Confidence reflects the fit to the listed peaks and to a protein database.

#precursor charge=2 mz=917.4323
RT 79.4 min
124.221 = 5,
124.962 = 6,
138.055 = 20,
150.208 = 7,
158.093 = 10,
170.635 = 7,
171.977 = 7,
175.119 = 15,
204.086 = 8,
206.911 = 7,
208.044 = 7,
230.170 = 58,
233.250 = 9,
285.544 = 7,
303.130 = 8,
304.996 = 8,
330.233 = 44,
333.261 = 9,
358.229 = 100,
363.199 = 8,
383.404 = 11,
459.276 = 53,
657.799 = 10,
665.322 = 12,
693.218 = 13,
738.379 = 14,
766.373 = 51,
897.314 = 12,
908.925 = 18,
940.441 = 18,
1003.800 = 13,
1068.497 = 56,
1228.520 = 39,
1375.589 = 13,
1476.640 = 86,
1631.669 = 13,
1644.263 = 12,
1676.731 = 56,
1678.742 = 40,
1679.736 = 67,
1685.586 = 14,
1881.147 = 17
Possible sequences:
1. (+229.16)-QTFC(+57.02)SSQTTSNTSR (very strong)
Error: -1.4 ppm | Backbone bonds with an ion: 9 of 13 | Protein's organism: Homo sapiens | Observed mass: 1832.850 Da | Residues the ladder does not order: T9-N11, T12-S13
Interpreted peaks:
m/z 158.093: y1-NH3
m/z 175.119: y1
m/z 230.170: intact tag
m/z 303.130: internal SSQ
m/z 330.233: a1
m/z 358.229: b1
m/z 363.199: y3
m/z 459.276: b2
m/z 665.322: y6
m/z 738.379: a4
m/z 766.373: b4
m/z 908.925: precursor-NH3 2+
m/z 940.441: b6
m/z 1068.497: b7
m/z 1228.520: y11
m/z 1375.589: y12
m/z 1476.640: y13

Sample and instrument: Taxon: Homo sapiens. The digest was prepared with trypsin. The spectra come from Q Exactive, and fragmentation was by HCD.